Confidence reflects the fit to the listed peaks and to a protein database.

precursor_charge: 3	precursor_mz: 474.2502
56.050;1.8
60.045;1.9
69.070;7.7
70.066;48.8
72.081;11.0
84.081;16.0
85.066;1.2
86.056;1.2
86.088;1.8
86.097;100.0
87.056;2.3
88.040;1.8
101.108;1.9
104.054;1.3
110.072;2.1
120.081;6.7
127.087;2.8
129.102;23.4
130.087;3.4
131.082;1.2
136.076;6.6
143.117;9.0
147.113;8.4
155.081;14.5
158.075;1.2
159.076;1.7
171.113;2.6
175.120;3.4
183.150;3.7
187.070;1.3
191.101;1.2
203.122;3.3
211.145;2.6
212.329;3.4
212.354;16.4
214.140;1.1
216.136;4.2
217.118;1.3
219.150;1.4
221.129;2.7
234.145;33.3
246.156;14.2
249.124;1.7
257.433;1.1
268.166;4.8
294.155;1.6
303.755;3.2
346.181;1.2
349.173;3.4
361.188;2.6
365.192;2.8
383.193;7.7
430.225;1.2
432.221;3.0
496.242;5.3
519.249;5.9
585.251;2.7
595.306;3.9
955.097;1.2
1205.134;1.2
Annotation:
60.045,imm(S)
70.066,imm(P)
72.081,imm(V)
84.081,imm(K-NH3)
86.097,imm(L/I)
88.040,imm(D)
101.108,imm(K)
120.081,imm(F)
127.087,internal-PG-CO
129.102,y1-H2O
130.087,y1-NH3
143.117,internal-GI-CO
147.113,y1
155.081,internal-PG
171.113,internal-GI
183.150,a2
211.145,b2
216.136,y2-H2O
217.118,y2-NH3
234.145,y2
268.166,b3
349.173,y3
383.193,internal-PGID
496.242,y4
585.251,internal-PGIDSD
595.306,y5
Peptide call: IPGIDSDKVFDSK (confidence 99%)
PTMs: none; Elemental formula: C63H101N15O22; Intensity explained: 76%; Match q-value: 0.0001; Measured neutral mass: 1419.729 Da; Order not shown by the fragments: I1-P2, I4-K8

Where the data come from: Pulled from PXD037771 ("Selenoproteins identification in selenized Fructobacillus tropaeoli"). Sample organism: Fructobacillus tropaeoli. Conditions of this sample: strain: CRL 2034; material: cell-free extract; medium: MRSf; time: 24 h growth; extract: size-exclusion chromatography selenium peak fraction, trypsin digest. Digestion protease: trypsin. Instrument and fragmentation method: Q Exactive HF, HCD.